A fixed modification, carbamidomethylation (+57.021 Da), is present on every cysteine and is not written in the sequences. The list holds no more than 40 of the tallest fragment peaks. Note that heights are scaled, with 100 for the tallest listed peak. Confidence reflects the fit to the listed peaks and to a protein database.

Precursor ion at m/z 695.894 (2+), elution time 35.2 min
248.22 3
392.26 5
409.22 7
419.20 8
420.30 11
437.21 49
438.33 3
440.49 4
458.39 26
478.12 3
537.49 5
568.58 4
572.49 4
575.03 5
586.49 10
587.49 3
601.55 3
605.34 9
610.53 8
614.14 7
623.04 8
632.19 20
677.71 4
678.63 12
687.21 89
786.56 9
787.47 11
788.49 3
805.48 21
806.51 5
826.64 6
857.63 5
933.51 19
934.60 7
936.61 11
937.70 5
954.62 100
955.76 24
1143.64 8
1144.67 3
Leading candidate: GNAGHPASIKPITK (0.99)
Modified residues: none; Molecular formula: C61H103N19O18; Calculated mass: 1389.7728 Da; Explained intensity: 85%; Cleavages seen: 8 of 13; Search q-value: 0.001; Neutral mass: 1389.773 Da; Cleavage: one end was not made by the enzyme; Order taken from the database: G1-N2, G4-H5, S8-I9, P11-I12, T13-K14
Interpreted peaks:
mz,ion
248.22,y2
458.39,y4
586.49,y5
786.56,y7
857.63,y8
954.62,y9
575.03,y11^2
610.53,y12^2
437.21,b5
605.34,b7
805.48,b9
933.51,b10
1143.64,b12
936.61,y9-H2O
537.49,y10-H2O^2
601.55,y12-H2O^2
419.20,b5-H2O
787.47,b9-H2O
409.22,a5
420.30,b5-NH3 or y8-H2O^2
687.21,p-H2O^2
438.33,b5 13C
587.49,y5 13C
806.51,b9 13C
934.60,b10 13C
955.76,y9 13C
1144.67,b12 13C

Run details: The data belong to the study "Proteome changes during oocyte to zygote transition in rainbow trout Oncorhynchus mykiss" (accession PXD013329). The sample is from Oncorhynchus mykiss. Recorded for this sample: material: egg; extract: 1% SDS lysate, in-gel trypsin digest. Protease for the digest: trypsin. Fragmentation: CID; instrument: LTQ Orbitrap Elite. Fragment m/z values are accurate only to about 0.5.